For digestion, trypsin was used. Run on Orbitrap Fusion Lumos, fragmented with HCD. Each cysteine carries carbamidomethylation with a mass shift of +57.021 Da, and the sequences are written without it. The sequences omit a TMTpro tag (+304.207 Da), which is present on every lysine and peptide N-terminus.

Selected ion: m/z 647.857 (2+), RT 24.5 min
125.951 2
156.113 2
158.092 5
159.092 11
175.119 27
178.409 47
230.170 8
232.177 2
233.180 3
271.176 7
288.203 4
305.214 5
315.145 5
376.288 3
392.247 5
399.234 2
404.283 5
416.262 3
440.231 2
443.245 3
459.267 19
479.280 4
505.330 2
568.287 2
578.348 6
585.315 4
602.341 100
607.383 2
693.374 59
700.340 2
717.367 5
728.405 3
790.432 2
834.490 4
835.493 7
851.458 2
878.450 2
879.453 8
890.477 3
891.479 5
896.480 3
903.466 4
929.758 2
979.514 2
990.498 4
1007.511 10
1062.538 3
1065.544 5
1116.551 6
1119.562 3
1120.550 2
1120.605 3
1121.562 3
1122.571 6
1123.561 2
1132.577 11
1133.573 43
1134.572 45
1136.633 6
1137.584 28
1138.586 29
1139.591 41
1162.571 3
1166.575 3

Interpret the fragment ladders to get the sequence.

Precursor m/z 647.857, charge 2+, neutral mass 1293.699 Da.

Starting from water plus a proton (19.018), the y series reads from the C-terminus:
y1 175.119: +156.101 = R
y2 288.203: +113.084 = L/I
y3 416.262: +128.059 = Q
y4 602.341: +186.079 = W
y5 717.367: +115.026 = D
y(n) 903.466: +186.099 = tentatively W, or S + V, order unknown
What remains between the final y ion and the whole peptide (MH+)? 391.24 = S with the terminal +304.21

From a start of one proton (1.007), the b ions read from the N-terminal end:
b1 392.247: +391.240 = S with the terminal +304.21
b2 479.280: +87.033 = S
b3 578.348: +99.068 = V
b4 693.374: +115.026 = D
b5 879.453: +186.079 = W
b6 1007.511: +128.058 = Q
b7 1120.605: +113.094 = L/I
Last b -> MH+ - H2O (whole peptide): 156.09 = R

The peptide that matches is SSVDWQIR, with a calculated mass of 1293.700 Da. Note that the steps do not separate L from I.

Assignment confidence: 0.99
Ions assigned: y1-NH3 158.092; imm W 159.092; y1 175.119; y2-NH3 271.176; y2 288.203; whole tag 305.214; int. WQ 315.145; b1 392.247; y3-NH3 399.234; y3 416.262; b2 479.280; b3 578.348; y4-NH3 585.315; y4 602.341; b4 693.374; y5-NH3 700.340; y5 717.367; a5 851.458; b5 879.453; y7 903.466; a6 979.514; b6 1007.511; b7 1120.605